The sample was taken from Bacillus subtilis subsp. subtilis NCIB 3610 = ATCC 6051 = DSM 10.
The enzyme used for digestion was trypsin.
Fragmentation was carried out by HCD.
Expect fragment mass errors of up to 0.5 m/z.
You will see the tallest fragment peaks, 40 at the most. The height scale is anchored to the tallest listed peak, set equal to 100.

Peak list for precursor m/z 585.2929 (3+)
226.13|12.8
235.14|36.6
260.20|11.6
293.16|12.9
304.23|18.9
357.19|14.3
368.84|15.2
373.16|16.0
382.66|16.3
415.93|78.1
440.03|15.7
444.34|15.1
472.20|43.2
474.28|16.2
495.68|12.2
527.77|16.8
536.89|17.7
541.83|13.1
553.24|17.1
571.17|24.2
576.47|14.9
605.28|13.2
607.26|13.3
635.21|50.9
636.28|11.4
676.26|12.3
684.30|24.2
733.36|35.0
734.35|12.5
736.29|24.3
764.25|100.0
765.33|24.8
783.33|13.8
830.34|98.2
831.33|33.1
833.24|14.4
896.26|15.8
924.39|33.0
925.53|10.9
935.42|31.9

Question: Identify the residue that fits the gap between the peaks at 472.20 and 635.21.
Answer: It works out to 163.01, which fits tyrosine (Y) (residue mass 163.06).

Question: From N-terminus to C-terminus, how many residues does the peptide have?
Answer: Its length is 15 residues.

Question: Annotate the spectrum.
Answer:
ion	m/z
b2-18	226.13
y2	260.20
b3 or y3	373.16
b6(2+)	382.66
y8(2+)	415.93
b4	472.20
y4	474.28
y9(2+)	495.68
y5	605.28
a5	607.26
b5	635.21
b5 M+1	636.28
y6	676.26
y7	733.36
y7 M+1	734.35
a6	736.29
b6	764.25
b6 M+1	765.33
y8	830.34
y8 M+1	831.33
b7	924.39
b7 M+1	925.53

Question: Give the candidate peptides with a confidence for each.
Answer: SREVYEC[Carbamidomethyl]PGAMTLIK, probability 99%

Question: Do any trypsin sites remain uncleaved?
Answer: 1 missed: after R2.

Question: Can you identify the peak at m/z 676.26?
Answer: What appears at m/z 676.26 is y6, namely the last 6 residues (AMTLIK), charge 1+.